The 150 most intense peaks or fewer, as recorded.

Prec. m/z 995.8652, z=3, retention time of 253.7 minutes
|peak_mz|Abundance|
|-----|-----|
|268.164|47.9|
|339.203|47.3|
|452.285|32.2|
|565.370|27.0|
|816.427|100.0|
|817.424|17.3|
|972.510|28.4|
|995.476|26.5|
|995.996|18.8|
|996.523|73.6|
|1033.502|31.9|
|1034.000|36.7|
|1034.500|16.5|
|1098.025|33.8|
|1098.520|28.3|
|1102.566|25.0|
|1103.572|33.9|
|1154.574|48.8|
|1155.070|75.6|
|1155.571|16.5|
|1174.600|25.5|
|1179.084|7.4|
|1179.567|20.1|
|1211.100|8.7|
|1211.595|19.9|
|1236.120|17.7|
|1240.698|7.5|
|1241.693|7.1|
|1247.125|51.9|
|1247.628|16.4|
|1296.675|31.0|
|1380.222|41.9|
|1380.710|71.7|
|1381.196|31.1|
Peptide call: ILPAVAILEGEYGRTDIAMGVPC(cam)VLAEK
P(correct): 90%
PTMs: carbamidomethylation on C23 | Elemental formula: C133H221N33O40S2 | Calculated monoisotopic mass: 2984.5715 Da | Precursor error: +0.8 ppm | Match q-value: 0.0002 | Protein match: Probable malate dehydrogenase (mdh, Q88Q44) | Location: 216-243 | Species: Pseudomonas putida | Measured neutral mass: 2984.574 Da | Order taken from the database: P3-A6, G10-I17, G20-V21, P22-K28
Annotation: 268.16 int. PAV, 339.20 int. PAVA, 452.29 int. PAVAI, 565.37 b6, 816.43 y7, 817.42 y7 iso1, 972.51 y9, 1033.50 y19(2+), 1034.00 y19(2+) iso1, 1034.50 y19(2+) iso2, 1098.03 y20(2+), 1098.52 y20(2+) iso1, 1103.57 y10, 1154.57 y21(2+), 1155.07 y21(2+) iso1, 1155.57 y21(2+) iso2, 1174.60 y11, 1211.10 y22(2+), 1211.60 y22(2+) iso1, 1380.22 y26(2+)

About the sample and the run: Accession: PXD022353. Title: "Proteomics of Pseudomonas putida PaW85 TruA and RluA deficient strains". Sample species: Pseudomonas putida KT2440. Sample conditions: strain: PaW85 (KT2440 isogenic); material: whole cells; genotype: truA deletion; medium: M9 glucose + casamino acids; time: mid-log phase. Protein cleavage by trypsin. Spectrometer: LTQ Orbitrap XL.